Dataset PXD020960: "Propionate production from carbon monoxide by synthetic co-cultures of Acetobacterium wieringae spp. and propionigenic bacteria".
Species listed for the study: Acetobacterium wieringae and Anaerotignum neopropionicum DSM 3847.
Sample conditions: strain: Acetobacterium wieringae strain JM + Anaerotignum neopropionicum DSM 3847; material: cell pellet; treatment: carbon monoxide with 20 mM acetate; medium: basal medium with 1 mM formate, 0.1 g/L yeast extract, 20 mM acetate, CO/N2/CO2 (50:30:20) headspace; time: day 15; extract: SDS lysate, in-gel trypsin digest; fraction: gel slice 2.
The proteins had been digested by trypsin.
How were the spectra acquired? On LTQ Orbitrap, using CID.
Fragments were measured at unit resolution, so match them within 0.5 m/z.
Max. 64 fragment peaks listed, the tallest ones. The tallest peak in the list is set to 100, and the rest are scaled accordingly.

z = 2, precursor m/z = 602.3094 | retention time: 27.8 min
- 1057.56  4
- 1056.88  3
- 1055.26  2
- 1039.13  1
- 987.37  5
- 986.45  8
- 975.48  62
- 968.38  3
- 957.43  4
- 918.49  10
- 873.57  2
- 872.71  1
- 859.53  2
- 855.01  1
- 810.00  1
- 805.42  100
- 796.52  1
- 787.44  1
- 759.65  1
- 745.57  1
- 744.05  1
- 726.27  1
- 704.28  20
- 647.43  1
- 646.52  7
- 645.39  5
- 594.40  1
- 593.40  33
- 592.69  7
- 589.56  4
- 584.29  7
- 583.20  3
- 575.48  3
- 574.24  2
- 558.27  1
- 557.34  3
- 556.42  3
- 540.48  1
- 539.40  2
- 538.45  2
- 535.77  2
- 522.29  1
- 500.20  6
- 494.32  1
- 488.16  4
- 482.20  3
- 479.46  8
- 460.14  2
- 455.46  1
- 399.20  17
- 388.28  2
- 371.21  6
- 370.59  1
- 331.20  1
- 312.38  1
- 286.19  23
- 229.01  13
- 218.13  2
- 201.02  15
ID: DLGLTDEEIAK [0.99]
Modifications: none; Formula: C51H86N12O21; Theoretical neutral mass: 1202.6030 Da; Precursor mass error: +1.0 ppm; Explained intensity: 78%; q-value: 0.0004; From protein: Copper amine oxidase-like N-terminal domain-containing protein (CLNEO_20600, A0A136WDV8); Taxon: Anaerotignum neopropionicum; Measured neutral mass: 1202.604 Da; Order not fixed by the main ion series: D1-L2, D6-I9
Fragment assignments: 201.02 (a2 or y2-NH3), 229.01 (b2), 286.19 (b3), 371.21 (a4), 399.20 (b4), 482.20 (b5-H2O), 488.16 (y9++), 500.20 (b5), 593.40 (parent-H2O++), 704.28 (y6), 805.42 (y7), 918.49 (y8), 957.43 (y9-H2O), 968.38 (b9-H2O), 975.48 (y9), 986.45 (b9), 987.37 (b9 iso1), 1057.56 (b10)